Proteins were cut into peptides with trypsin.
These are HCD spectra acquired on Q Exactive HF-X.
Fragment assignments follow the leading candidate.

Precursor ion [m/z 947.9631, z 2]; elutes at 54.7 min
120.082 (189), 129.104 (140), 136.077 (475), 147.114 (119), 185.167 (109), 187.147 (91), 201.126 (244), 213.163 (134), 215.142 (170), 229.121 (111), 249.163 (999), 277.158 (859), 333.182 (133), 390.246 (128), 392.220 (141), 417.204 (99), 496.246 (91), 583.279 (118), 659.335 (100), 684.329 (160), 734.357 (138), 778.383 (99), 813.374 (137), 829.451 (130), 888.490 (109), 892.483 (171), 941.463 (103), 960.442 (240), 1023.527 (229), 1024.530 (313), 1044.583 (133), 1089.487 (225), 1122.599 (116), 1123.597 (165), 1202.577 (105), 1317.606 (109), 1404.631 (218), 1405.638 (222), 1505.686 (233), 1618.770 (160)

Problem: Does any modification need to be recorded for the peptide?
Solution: Negative.

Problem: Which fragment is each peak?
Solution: 147.114: y1; 333.182: y3; 496.246: y4; 583.279: y5; 684.329: y6; 813.374: y7; 960.442: y8; 1089.487: y9; 1202.577: y10; 1317.606: y11; 1404.631: y12; 1505.686: y13; 1618.770: y14; 277.158: b2; 390.246: b3; 129.104: y1-18; 249.163: a2; 187.147: LT-28 internal; 201.126: DL-28 internal; 215.142: LT internal; 229.121: DL internal; 417.204: LTSD internal; 120.082: imm(F); 136.077: imm(Y); 1405.638: y12 13C

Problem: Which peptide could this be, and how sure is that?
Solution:
1. YILTSDLEFETSYGEK (99%)
Probable second peptide in the scan: VLTETDLVMSSVNIGSTK (2+), giving 213.163: b2; 392.220: y4; 659.335: b6; 892.483: y9; 1023.527: y10; 1122.599: y11